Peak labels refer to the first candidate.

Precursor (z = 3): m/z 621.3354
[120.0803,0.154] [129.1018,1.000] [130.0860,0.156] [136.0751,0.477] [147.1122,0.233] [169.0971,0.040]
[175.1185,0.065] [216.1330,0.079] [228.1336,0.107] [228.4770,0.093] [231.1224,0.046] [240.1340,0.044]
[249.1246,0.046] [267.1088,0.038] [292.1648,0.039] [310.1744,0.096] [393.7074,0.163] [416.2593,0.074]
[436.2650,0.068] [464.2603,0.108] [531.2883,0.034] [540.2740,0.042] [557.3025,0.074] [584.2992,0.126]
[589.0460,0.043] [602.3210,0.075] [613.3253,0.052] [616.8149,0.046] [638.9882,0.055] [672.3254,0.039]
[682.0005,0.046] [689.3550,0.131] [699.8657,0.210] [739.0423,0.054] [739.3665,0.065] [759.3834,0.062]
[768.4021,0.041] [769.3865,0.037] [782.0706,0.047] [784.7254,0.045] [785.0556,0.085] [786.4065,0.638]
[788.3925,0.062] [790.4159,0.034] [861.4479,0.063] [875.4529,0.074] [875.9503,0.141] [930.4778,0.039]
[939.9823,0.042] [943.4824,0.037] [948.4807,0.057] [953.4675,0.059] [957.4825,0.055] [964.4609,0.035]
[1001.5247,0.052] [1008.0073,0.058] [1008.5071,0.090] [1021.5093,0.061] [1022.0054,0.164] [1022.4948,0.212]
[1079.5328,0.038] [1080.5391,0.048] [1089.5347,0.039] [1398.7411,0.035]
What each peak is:
* 175.12 = y1 +R
* 416.26 = y3 +QI
* 531.29 = y4 +D
* 602.32 = y5 +A
* 689.36 = y6 +S
* 786.41 = y7 +P
* 393.71 = y7++
* 1001.52 = y9 +SK
* 1398.74 = y14
* 699.87 = y14++
* 768.40 = y15++ +H
* 228.13 = b2 +LN
* 464.26 = b4 +VH
* 790.42 = b8
* 861.45 = b9 +A
* 948.48 = b10 +S
* 672.33 = y6-NH3
* 769.39 = y7-NH3
* 759.38 = y15-H2O++
* 310.17 = b3-NH3
* 930.48 = b10-H2O
* 436.27 = a4
* 240.13 = internal PAA
First choice: LNVHPAASASKPSADQIR (0.99)
Molecular formula: C79H132N26O26
Theoretical neutral mass: 1860.9806 Da
Mass error: +2.0 ppm
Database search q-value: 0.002
Precursor neutral mass: 1860.984 Da
Cleavage: one end was not made by the enzyme

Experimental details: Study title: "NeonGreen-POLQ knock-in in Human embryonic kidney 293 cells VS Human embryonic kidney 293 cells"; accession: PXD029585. Sampled organism(s): Homo sapiens. Experimental condition: strain: HEK-293T; material: nuclear extract; extract: mNeonGreen-Trap immunoprecipitation. Digestion: trypsin. The measurements used Orbitrap Exploris 480 as the mass spectrometer and HCD for fragmentation.